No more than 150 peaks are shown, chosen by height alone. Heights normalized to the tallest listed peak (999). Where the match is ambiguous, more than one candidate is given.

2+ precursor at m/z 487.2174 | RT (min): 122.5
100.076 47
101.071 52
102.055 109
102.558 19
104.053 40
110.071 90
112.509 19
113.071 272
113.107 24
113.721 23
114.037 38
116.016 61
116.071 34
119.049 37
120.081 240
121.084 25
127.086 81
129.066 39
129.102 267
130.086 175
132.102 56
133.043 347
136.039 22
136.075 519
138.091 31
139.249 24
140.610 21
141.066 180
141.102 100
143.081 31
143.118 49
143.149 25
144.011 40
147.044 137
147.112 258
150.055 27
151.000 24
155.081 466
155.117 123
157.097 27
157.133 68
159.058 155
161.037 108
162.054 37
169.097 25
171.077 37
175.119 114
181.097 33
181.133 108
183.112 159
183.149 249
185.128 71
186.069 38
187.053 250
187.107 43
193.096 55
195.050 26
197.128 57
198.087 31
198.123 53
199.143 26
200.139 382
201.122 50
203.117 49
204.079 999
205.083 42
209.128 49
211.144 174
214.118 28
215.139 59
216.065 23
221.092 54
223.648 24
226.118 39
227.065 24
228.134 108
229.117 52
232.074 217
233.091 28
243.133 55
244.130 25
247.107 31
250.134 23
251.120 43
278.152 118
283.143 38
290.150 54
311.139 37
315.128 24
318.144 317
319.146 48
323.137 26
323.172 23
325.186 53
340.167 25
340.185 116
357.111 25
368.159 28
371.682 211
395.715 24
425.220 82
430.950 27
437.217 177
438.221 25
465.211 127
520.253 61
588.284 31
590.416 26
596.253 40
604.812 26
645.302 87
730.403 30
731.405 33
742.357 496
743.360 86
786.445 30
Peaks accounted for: 147.112: y1 +K | 278.152: y2 +M | 425.220: y3 +F | 588.284: y4 +Y | 645.302: y5 +G | 742.357: y6 +P | 371.682: y6++ | 232.074: b2 +C[Carbamidomethyl]A | 129.102: y1-H2O | 130.086: y1-NH3 | 133.043: a1 | 204.079: a2 | 226.118: APG internal | 318.144: PGY internal | 368.159: GYF internal | 465.211: PGYF internal | 596.253: PGYFM internal | 104.053: immonium M | 120.081: immonium F | 136.075: immonium Y | 121.084: immonium F M+1 | 205.083: a2 M+1 | 319.146: PGY internal M+1 | 743.360: y6 M+1
Best match: C[Carbamidomethyl]APGYFMK
P(correct): 99%
Molecular formula: C44H64N10O11S2
Monoisotopic mass: 972.4197 Da
Precursor mass error: +0.5 ppm
Share of listed intensity explained: 44%
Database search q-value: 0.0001
Source protein: Uncharacterized protein (Bm2837, A0A4E9FJF8)
Location: 60-67
Taxon: Brugia malayi
Measured neutral mass: 972.420 Da

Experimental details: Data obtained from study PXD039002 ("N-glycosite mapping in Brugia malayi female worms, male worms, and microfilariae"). The material is from Brugia malayi. Sample conditions: material: whole worms; time: adult male; treatment: PNGase F deglycosylation in 18O water; extract: total tryptic peptides (no enrichment). The protease used was trypsin. Instrument used: Q Exactive.